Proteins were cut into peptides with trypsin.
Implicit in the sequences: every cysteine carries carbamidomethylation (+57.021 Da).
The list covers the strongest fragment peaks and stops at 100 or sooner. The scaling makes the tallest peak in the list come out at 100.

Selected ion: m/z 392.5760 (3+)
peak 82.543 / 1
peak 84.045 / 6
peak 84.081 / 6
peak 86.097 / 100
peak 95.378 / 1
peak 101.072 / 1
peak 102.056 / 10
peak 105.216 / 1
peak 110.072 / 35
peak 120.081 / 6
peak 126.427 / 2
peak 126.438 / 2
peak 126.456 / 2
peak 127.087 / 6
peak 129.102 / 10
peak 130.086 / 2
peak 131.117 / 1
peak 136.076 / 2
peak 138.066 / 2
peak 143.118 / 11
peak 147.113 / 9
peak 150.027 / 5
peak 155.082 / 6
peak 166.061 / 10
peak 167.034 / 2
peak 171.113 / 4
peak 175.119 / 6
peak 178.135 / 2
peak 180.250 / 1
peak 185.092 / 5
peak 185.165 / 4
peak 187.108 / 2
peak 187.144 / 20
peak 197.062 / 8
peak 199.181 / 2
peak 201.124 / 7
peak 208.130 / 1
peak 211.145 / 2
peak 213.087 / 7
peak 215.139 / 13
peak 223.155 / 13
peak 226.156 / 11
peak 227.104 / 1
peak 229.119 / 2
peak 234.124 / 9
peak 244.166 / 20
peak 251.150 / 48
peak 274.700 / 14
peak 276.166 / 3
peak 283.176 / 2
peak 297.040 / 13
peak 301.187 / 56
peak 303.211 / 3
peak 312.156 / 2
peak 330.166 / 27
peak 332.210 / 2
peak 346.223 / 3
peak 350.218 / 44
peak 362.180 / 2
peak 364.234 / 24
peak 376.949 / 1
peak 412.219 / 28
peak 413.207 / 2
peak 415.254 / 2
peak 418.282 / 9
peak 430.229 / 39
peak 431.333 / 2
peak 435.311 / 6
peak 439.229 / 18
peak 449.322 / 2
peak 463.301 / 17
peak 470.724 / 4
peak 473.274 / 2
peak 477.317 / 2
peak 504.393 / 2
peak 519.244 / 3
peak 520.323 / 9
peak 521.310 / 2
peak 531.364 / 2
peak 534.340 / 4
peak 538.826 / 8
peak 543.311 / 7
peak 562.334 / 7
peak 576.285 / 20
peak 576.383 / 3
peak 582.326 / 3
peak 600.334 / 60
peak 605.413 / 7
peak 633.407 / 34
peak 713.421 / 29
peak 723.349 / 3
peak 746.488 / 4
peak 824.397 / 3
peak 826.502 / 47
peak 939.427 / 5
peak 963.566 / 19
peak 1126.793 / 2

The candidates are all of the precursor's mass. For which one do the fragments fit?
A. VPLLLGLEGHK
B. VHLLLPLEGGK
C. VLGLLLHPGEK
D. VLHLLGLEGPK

(D)
Matched b and y fragment ions: 2 for A, 8 for B, 5 for C and 15 for D.

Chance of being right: 0.99
Peaks accounted for:
- 84.045: immonium E-H2O
- 84.081: immonium K-NH3
- 86.097: immonium L/I
- 102.056: immonium E
- 110.072: immonium H
- 127.087: int. GP-CO
- 129.102: y1-H2O
- 130.086: y1-NH3
- 143.118: int. LG-CO
- 147.113: y1
- 155.082: int. GP
- 171.113: int. LG
- 185.165: a2
- 223.155: int. LH-CO
- 226.156: y2-H2O
- 244.166: y2
- 251.150: int. LH
- 283.176: y3-H2O
- 301.187: y3
- 332.210: b3-H2O
- 350.218: b3
- 364.234: int. LHL
- 412.219: y4-H2O
- 413.207: y4-NH3
- 430.229: y4
- 435.311: a4
- 463.301: b4
- 473.274: y9-H2O²⁺
- 477.317: int. LHLL
- 538.826: y10²⁺
- 543.311: y5
- 576.383: b5
- 582.326: y6-H2O
- 600.334: y6
- 605.413: a6
- 633.407: b6
- 713.421: y7
- 746.488: b7
- 826.502: y8
- 963.566: y9